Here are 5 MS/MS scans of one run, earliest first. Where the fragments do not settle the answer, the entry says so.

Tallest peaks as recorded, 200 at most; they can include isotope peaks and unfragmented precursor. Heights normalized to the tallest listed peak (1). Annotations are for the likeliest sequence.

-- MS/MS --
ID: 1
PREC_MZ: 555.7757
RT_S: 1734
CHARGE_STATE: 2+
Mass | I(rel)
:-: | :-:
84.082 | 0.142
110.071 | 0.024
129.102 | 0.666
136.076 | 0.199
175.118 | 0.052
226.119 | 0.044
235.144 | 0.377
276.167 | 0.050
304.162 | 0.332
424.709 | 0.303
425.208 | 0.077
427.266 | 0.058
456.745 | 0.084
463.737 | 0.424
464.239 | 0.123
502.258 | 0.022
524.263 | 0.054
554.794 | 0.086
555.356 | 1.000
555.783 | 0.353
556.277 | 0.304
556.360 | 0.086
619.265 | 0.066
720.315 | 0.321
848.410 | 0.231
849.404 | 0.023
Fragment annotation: a2 = 235.144; y2 = 304.162; y6 = 720.315; y7(2+) = 424.709; y7 = 848.410; immonium Y = 136.076; immonium K-NH3 = 84.082; y7(2+) iso1 = 425.208; y5 = 619.265; y1 = 175.118
Proposed sequence: YVKTAEDER - 95%

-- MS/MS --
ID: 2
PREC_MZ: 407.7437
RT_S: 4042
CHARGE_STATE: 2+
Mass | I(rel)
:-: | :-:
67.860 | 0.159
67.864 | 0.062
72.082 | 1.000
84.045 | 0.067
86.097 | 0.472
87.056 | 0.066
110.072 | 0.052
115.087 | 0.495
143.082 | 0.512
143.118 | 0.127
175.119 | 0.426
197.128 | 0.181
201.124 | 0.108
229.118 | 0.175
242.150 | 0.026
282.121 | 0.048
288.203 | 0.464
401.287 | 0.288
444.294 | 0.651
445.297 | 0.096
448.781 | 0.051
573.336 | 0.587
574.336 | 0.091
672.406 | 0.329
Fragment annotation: immonium V = 72.082; y4 = 444.294; y5 = 573.336; b2 = 143.082; a2 = 115.087; immonium L/I = 86.097; y2 = 288.203; y1 = 175.119; y6 = 672.406; internal VE = 229.118; internal VE-CO = 201.124; y4 iso1 = 445.297; y5 iso1 = 574.336; immonium E-H2O = 84.045; b3 = 242.150
Proposed sequence: AAVEGVLR - 85%

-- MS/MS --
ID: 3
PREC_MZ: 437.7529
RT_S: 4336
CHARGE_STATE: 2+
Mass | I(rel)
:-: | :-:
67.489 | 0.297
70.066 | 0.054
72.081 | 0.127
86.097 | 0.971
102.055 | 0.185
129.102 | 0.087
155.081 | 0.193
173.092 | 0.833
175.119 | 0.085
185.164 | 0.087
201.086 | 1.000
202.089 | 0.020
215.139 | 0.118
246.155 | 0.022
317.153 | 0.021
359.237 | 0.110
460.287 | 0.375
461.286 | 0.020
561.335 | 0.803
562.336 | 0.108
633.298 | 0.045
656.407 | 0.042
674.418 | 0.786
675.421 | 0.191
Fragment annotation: b2 = 201.086; immonium L/I = 86.097; a2 = 173.092; y5 = 561.335; y6 = 674.418; y4 = 460.287; y6 iso1 = 675.421; immonium E = 102.055; internal LT = 215.139; y3 = 359.237; y5 iso1 = 562.336; y1 = 175.119; y6-H2O = 656.407; y2 = 246.155; b2 iso1 = 202.089; y4 iso1 = 461.286
Proposed sequence: AELTTLAR - 90%

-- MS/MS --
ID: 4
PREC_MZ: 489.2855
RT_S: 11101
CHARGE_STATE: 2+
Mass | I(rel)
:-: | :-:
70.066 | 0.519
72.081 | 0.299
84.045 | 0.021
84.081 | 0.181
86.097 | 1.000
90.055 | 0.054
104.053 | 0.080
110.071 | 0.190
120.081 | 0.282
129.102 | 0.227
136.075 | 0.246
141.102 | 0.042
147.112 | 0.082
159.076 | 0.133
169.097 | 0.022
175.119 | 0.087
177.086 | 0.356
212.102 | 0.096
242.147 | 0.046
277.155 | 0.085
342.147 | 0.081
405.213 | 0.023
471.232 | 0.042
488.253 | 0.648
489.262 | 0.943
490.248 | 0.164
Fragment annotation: immonium L/I = 86.097; y2 = 177.086; immonium V = 72.081; immonium Y = 136.075; y2-H2O = 159.076; b2 = 277.155; y1 = 90.055; b3 = 405.213; immonium Q-NH3 = 84.045
Proposed sequence: YLQLVLASA - 55%

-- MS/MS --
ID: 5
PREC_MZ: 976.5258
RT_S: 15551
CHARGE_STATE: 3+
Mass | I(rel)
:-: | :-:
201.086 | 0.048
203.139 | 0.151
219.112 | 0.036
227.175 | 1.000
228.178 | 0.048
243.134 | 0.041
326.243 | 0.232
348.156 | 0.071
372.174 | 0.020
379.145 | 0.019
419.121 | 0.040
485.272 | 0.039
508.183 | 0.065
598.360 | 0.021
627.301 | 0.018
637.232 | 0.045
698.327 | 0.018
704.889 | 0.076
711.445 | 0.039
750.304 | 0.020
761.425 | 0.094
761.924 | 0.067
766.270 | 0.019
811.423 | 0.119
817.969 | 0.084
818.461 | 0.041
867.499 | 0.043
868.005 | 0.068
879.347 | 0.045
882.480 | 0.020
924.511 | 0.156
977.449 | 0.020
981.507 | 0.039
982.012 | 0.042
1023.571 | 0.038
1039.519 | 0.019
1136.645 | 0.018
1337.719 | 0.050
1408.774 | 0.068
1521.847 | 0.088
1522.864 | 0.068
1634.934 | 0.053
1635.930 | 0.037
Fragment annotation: b2 = 227.175; b3 = 326.243; y2 = 203.139; internal FAE = 348.156; b17(2+) iso1 = 868.005; internal EC[Carbamidomethyl]FA = 508.183; b2 iso1 = 228.178; internal AE = 201.086; b17(2+) = 867.499; internal IE = 243.134; internal EEC[Carbamidomethyl] = 419.121; b10 = 1023.571; internal FA = 219.112; internal IEE = 372.174; internal C[Carbamidomethyl]FA = 379.145; b11 = 1136.645; internal PLTAED = 627.301
Proposed sequence: ILVPLTAEDALLDKGLAIIEEC[Carbamidomethyl]FAEIA - 30%; alternatively ILVPLTAEDALLDKGLAIIEEC[Carbamidomethyl]FAELA - 30%

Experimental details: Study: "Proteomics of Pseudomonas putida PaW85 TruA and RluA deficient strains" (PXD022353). Source organism: Pseudomonas putida KT2440. Sample conditions: strain: PaW85 (KT2440 isogenic); material: whole cells; genotype: wild type; medium: M9 glucose + casamino acids; time: mid-log phase. The sample was digested using trypsin. Instrument | LTQ Orbitrap XL.